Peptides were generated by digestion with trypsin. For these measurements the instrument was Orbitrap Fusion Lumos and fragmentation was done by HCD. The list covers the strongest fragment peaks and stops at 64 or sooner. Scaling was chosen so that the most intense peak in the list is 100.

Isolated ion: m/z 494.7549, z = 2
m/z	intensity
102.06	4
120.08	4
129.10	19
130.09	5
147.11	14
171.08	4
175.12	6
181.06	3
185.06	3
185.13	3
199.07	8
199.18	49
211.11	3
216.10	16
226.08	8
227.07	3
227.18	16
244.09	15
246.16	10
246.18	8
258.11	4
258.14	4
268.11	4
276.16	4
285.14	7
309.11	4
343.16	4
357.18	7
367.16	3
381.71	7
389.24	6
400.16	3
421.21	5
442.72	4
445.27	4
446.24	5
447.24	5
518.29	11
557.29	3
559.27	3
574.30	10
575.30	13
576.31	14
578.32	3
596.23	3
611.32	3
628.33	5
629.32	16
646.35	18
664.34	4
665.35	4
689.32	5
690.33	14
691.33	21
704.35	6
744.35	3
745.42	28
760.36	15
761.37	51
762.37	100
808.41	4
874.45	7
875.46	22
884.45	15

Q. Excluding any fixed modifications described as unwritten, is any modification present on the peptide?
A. No reportable modification.

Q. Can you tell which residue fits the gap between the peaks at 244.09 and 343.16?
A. The difference is 99.07, which corresponds to valine (V), residue mass 99.07.

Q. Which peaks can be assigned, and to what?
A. 147.11 is y1 +K, 276.16 is y2 +E, 389.24 is y3 +L, 518.29 is y4 +E, 646.35 is y5 +Q, 745.42 is y6 +V, 244.09 is b2 +NE, 343.16 is b3 +V, 129.10 is y1-H2O, 130.09 is y1-NH3, 258.14 is y2-H2O, 628.33 is y5-H2O, 629.32 is y5-NH3, 226.08 is b2-H2O, 227.07 is b2-NH3, 216.10 is a2, 357.18 is internal EVQ, 102.06 is imm E

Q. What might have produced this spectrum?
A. NEVQELEK
Reliability: 99%
Next best: none

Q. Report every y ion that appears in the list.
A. y1, y2, y3, y4, y5 and y6.

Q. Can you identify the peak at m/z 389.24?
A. Identity of m/z 389.24: y3 - the last 3 residues (LEK), charge 1+.

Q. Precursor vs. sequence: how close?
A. Computed m/z 494.7509, giving +8.0 ppm error.

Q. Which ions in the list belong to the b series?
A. b2 and b3.